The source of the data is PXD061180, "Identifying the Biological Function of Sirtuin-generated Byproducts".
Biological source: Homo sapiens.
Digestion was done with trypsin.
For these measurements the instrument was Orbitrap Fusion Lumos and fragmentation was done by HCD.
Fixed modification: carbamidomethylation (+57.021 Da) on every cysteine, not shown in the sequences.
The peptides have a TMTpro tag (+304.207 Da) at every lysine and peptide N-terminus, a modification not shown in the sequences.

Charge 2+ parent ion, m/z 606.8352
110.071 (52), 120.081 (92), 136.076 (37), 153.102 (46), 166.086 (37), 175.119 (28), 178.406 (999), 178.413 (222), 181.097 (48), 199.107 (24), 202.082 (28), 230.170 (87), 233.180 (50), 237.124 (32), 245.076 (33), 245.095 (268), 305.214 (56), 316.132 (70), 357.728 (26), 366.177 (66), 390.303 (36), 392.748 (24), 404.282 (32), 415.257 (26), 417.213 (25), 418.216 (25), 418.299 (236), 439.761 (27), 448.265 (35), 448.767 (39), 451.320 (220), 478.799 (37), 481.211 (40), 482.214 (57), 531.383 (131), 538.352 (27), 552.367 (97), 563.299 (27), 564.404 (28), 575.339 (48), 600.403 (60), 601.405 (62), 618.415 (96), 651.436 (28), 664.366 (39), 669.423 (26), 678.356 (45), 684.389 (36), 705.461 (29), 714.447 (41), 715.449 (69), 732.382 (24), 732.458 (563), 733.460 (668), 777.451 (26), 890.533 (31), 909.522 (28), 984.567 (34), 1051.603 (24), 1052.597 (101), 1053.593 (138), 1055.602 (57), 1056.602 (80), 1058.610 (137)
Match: LLSNPM[Oxidation]AF [0.99]
PTMs: oxidation on M6; Formula: C49[13C]7H90N10[15N]2O15S; Calculated mass: 1211.6545 Da; Bonds covered: 6 of 7; Protein's organism: Homo sapiens; Measured neutral mass: 1211.656 Da; Cleavage: one end was not made by the enzyme
Peak assignments:
Imm-F 120.081
y1 166.086
y2 237.124
intact tag 305.214
internal PM[Oxidation]A 316.132
a1 390.303
y4-CH4SO 417.213
b1 418.299
y4 481.211
b2 531.383
b3-H2O 600.403
b3 618.415
b4-H2O 714.447
b4 732.458